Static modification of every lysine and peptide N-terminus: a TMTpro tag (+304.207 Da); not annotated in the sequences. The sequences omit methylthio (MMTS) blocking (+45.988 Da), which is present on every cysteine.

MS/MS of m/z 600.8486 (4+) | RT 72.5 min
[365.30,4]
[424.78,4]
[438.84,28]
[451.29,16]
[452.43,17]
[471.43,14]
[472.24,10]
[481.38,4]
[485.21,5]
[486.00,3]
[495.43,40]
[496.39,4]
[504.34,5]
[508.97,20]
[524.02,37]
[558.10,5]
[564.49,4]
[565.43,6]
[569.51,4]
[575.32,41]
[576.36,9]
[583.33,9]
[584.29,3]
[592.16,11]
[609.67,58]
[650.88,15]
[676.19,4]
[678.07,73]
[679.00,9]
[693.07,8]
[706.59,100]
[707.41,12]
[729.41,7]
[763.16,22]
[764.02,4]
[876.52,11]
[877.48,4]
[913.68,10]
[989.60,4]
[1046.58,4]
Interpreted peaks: 451.29 y1+; 564.49 y2+; 565.43 y7++; 678.07 y9++; 452.43 y9+++; 706.59 y10++; 471.43 y10+++; 763.16 y11++; 913.68 y14++; 609.67 y14+++; 504.34 b2+; 575.32 b3+; 729.41 b5+; 876.52 b6+; 438.84 b6++; 989.60 b7+; 495.43 b7++; 1046.58 b8+; 524.02 b8++; 693.07 b11++; 508.97 y6++ or y11+++; 576.36 b3+ 13C; 877.48 b6+ 13C
First choice: QAAPGFIGPQLPSHMIK
Probability: 0.99
Error: +0.4 ppm; Explained intensity: 83%; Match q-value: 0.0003; Protein: Ubiquitin carboxyl-terminal hydrolase 42 (USP42, Q9H9J4); Position in protein: 446-462; Organism: Homo sapiens; Precursor neutral mass: 2399.365 Da; Order not shown by the fragments: Q1-A2, P4-G5, P9-Q10, P12-M15

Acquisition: The material is from Homo sapiens. Conditions of this sample: strain: neuroblastoma cell line expressing inducible ALK-BirA*; material: cells; extract: streptavidin pull-down of biotinylated proteins. The enzyme used for digestion was trypsin. MS instrument: Orbitrap Fusion Lumos | fragmentation: CID. Expect fragment mass errors of up to 0.5 m/z.